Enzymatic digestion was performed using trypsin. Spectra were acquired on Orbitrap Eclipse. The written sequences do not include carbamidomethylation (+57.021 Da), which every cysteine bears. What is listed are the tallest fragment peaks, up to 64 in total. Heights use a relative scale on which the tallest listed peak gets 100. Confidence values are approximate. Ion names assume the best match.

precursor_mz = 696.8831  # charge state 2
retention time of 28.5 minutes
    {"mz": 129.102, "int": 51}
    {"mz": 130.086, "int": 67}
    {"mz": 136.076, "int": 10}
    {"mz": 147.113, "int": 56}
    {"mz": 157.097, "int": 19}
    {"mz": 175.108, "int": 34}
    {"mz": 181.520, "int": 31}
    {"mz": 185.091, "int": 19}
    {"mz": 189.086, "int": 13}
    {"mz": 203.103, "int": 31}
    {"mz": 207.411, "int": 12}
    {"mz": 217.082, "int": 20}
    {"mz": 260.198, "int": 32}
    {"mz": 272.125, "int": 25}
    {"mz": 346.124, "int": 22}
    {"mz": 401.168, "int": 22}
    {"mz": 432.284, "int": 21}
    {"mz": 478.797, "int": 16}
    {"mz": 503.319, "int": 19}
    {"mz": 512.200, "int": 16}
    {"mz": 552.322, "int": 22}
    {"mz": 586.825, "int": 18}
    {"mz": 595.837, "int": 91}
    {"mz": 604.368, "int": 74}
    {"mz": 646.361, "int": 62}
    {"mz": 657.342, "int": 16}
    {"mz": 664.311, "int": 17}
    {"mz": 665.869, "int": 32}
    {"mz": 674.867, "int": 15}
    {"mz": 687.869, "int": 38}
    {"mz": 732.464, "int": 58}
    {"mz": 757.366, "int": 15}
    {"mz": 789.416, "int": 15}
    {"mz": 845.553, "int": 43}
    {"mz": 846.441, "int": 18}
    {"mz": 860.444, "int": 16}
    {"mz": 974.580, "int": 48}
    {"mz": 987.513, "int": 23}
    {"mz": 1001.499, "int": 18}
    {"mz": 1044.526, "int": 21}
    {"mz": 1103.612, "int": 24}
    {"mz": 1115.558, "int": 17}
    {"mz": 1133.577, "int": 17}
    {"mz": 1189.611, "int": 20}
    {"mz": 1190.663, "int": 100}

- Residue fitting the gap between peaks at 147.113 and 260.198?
  A residue mass of 113.084, that of leucine or isoleucine (L/I), matches the observed gap of 113.085.

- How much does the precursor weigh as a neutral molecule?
  1391.752 Da, calculated as (m/z − 1.00728) × 2.

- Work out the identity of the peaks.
  y11+	1190.663
y11++	595.837
y6+	604.368
y1-NH3+	130.086
y12++	646.361
y7+	732.464
y1+	147.113
y1-H2O+	129.102
y9+	974.580
y8+	845.553
parent-H2O++	687.869
a2+	175.108
y2+	260.198
b2+	203.103
b3-H2O+	272.125
b4-H2O+	401.168
y10++	552.322
SEE internal	346.124
b10-H2O+	1044.526
y4+	432.284
SE internal	217.082
y5+	503.319
b2-H2O+	185.091
y11-H2O++	586.825
b11-H2O+	1115.558
b11+	1133.577
y9-H2O++	478.797
TS internal	189.086

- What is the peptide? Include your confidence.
  TTSEELKTATALK (99%)

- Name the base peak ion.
  The ion y11+ gives the peak at m/z 1190.663; it corresponds to the last 11 residues (SEELKTATALK), charge 1+.

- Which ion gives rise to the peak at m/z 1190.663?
  The ion y11+ accounts for m/z 1190.663: the last 11 residues (SEELKTATALK), charge 1+.